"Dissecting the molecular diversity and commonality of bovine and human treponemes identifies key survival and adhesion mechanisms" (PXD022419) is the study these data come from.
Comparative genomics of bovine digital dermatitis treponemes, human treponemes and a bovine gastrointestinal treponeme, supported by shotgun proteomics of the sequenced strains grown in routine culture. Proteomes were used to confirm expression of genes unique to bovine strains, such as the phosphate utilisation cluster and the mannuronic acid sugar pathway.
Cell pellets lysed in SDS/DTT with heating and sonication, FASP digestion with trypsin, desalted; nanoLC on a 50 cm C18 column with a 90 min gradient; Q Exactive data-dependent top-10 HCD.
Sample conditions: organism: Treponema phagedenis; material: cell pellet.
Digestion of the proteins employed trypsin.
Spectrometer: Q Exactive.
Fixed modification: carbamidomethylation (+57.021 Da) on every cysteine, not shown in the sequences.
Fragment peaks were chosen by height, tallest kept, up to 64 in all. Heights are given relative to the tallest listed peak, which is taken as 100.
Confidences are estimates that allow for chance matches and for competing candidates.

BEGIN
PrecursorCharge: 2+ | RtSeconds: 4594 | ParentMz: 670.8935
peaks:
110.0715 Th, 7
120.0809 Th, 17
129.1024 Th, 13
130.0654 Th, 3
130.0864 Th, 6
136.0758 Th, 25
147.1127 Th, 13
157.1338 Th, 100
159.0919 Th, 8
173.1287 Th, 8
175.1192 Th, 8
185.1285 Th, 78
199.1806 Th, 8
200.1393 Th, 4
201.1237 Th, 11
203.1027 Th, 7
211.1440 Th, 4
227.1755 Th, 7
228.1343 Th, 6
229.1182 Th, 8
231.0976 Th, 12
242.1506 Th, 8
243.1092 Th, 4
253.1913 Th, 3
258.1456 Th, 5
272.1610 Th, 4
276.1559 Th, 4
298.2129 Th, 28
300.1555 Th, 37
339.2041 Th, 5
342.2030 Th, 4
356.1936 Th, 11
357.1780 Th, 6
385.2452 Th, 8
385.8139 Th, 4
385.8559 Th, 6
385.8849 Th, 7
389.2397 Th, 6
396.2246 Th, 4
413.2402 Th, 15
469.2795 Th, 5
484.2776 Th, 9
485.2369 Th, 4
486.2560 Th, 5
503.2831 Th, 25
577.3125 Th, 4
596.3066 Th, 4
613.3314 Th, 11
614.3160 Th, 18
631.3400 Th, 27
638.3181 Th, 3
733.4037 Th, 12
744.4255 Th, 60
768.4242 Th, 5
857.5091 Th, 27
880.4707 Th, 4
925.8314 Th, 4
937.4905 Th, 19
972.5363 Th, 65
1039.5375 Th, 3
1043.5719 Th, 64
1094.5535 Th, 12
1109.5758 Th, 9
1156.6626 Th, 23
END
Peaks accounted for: y1 +K 147.1127; y2 +E 276.1559; y3 +L 389.2397; y4 +N 503.2831; y5 +Q 631.3400; y6 +I 744.4255; y7 +I 857.5091; y8 +D 972.5363; y9 +A 1043.5719; y10 +L 1156.6626; b2 +AI 185.1285; b3 +L 298.2129; b5 +AD 484.2776; y1-H2O 129.1024; y1-NH3 130.0864; y2-H2O 258.1456; y4-NH3 486.2560; y5-H2O 613.3314; y5-NH3 614.3160; a2 157.1338; internal IL-CO 199.1806; internal NL-CO 200.1393; internal DI-CO 201.1237; internal IL 227.1755; internal NL 228.1343; internal DI 229.1182; internal IQ 242.1506; internal QN 243.1092; internal LAD 300.1555; internal DII 342.2030; internal IQN 356.1936; internal NLE 357.1780; internal ILAD 413.2402; internal IIQN 469.2795; internal QNLE 485.2369
Best match: AILADIIQNLEK (99%)
Monoisotopic mass: 1339.7711 Da
Precursor error: +1.0 ppm
Intensity explained: 77%
Cleavages seen: 10 of 11
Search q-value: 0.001
Observed mass: 1339.772 Da
Termini: one end was not made by the enzyme
Order not shown by the fragments: A1-I2